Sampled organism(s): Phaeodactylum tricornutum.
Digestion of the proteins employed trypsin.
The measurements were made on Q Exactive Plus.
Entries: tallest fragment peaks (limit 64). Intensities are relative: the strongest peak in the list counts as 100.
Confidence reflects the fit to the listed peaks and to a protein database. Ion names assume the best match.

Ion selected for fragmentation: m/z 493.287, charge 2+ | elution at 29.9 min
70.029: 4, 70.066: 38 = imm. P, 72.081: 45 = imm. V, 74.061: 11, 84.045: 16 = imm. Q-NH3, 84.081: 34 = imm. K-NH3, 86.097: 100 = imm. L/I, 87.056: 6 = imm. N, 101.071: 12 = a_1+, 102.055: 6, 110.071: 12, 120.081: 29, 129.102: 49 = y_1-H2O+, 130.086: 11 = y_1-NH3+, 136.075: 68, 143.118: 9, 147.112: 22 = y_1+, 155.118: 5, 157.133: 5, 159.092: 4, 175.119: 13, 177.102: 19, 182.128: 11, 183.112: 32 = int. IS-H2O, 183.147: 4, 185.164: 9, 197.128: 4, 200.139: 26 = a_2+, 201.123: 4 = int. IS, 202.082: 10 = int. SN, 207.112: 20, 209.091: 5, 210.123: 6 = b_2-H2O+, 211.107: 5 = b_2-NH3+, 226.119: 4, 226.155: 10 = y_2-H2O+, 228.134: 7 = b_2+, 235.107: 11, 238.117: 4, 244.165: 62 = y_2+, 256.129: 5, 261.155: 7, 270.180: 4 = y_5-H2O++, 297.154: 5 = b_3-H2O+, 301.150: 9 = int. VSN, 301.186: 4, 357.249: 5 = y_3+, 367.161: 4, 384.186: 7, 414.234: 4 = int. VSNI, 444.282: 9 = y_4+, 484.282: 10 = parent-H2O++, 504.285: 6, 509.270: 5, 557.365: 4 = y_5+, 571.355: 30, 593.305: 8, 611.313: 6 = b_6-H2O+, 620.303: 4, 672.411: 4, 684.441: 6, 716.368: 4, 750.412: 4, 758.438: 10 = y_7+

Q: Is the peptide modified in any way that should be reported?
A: No, none.

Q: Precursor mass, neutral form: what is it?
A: 984.559 Da, which is the difference m/z − 1.00728 multiplied by 2.

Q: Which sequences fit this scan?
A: QVSNISLPK 99%

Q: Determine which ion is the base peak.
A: What appears at m/z 86.097 is imm. L/I, namely the immonium ion of leucine or isoleucine.

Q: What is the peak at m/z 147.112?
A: At m/z 147.112: y_1+, corresponding to the last residue (K), charge 1+.